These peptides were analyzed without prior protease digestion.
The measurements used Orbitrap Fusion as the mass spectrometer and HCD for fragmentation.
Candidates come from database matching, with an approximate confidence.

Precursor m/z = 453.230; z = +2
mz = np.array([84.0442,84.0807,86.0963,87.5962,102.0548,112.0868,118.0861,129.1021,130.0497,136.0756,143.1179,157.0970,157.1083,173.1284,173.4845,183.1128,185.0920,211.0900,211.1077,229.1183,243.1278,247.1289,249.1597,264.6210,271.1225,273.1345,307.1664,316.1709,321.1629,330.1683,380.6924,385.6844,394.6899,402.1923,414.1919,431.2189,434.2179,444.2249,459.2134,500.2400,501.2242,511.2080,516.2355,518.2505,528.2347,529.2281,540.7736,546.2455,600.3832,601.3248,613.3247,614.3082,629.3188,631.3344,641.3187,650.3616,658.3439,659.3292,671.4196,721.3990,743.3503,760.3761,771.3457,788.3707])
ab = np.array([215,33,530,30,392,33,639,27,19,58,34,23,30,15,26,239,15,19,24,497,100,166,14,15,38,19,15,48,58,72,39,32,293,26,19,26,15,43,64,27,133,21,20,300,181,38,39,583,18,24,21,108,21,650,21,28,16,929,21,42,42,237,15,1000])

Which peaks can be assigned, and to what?
y1 = 118.0861, y2 = 247.1289, b4 = 402.1923, b5 = 459.2134, b6 = 546.2455, b7 = 659.3292, b7(2+) = 330.1683, b8 = 788.3707, b8(2+) = 394.6899, y2-H2O = 229.1183, b2-NH3 = 271.1225, b6-H2O = 528.2347, b6-H2O(2+) = 264.6210, b7-H2O = 641.3187, b7-H2O(2+) = 321.1629, b8-NH3 = 771.3457, b8-H2O(2+) = 385.6844, a5 = 431.2189, a6 = 518.2505, a7 = 631.3344, a8 = 760.3761, prec-H2O(2+) = 444.2249, Imm-E-H2O = 84.0442, Imm-L/I = 86.0963, Imm-E = 102.0548, Imm-R-NH3 = 112.0868

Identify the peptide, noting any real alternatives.
RMGGGSIEV
Posterior probability: 99%
Other contenders: nothing close

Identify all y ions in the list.
y1 and y2.

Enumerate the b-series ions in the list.
b4, b5, b6, b7 and b8.